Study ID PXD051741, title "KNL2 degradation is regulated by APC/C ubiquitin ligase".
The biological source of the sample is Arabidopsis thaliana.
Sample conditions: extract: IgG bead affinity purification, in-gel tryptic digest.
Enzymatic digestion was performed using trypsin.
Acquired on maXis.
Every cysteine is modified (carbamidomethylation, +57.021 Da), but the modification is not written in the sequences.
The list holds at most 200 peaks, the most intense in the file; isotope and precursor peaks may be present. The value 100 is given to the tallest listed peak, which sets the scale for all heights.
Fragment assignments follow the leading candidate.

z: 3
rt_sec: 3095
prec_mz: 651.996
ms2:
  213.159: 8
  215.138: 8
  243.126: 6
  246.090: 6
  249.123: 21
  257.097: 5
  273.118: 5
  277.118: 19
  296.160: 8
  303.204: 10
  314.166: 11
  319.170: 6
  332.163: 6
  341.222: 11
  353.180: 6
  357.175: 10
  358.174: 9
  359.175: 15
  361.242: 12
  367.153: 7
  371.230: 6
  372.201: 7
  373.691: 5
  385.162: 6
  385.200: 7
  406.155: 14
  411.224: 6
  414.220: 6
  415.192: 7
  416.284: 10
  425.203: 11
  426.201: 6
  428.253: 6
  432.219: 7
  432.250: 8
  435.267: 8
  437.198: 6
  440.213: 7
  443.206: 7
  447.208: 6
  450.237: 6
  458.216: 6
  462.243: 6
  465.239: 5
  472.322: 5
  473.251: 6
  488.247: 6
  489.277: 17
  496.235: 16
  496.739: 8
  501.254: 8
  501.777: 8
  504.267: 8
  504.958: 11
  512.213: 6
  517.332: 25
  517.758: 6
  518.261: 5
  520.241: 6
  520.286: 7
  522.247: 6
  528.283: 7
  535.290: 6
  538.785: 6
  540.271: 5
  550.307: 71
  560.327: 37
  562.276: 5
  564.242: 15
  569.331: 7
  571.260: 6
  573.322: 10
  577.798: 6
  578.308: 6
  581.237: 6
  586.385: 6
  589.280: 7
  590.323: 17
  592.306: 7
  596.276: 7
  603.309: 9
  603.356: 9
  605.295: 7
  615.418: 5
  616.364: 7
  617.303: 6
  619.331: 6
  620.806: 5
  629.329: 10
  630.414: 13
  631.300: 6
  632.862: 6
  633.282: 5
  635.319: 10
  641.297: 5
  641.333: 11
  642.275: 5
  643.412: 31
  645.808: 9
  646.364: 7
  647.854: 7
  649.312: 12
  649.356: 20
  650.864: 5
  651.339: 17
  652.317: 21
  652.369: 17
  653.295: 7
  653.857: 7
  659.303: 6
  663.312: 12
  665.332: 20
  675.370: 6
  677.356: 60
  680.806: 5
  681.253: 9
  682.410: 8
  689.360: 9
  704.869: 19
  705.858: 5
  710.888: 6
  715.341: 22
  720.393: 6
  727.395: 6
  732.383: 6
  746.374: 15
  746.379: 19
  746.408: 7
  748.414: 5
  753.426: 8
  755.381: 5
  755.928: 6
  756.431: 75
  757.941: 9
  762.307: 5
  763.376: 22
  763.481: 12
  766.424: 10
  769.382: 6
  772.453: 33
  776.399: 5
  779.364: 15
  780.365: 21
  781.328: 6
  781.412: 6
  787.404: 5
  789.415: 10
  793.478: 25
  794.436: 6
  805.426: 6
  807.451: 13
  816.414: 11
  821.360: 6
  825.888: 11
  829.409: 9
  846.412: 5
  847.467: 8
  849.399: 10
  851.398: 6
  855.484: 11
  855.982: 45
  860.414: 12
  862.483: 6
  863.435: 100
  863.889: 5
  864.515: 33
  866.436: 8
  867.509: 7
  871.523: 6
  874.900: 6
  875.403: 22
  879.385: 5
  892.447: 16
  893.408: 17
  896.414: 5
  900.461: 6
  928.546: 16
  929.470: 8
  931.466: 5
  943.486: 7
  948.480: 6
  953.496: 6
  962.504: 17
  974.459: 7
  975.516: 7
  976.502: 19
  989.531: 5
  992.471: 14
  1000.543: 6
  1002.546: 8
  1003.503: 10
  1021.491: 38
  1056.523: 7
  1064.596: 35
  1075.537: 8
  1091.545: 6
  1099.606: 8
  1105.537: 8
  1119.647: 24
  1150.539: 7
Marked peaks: y3 +GSR at 319.170 | y4 +I at 432.250 | y5 +G at 489.277 | y6 +T at 590.323 | y7 +S at 677.356 | y8 +W at 863.435 | y8++ at 432.219 | y9 +V at 962.504 | y14++ at 763.376 | b2 +IV at 213.159 | b7 at 746.374 | b8 +M(ox) at 893.408 | b9 +V at 992.471 | b10 +V at 1091.545 | y8-NH3 at 846.412 | b4-H2O at 411.224 | b8-CH4SO at 829.409 | b8-H2O at 875.403 | b9-H2O at 974.459 | internal PYGM(ox)VV at 663.312
Matches:
- IVSEPYGM(ox)VVWSTGIGSR 99%
Modified residues: oxidation on M8
Molecular formula: C87H136N22O27S
Share of listed intensity explained: 17%
Backbone bonds with an ion: 11 of 17
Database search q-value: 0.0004
Residues whose order the peaks leave open: I1-V2, S3-E4, P5-G7, G16-R18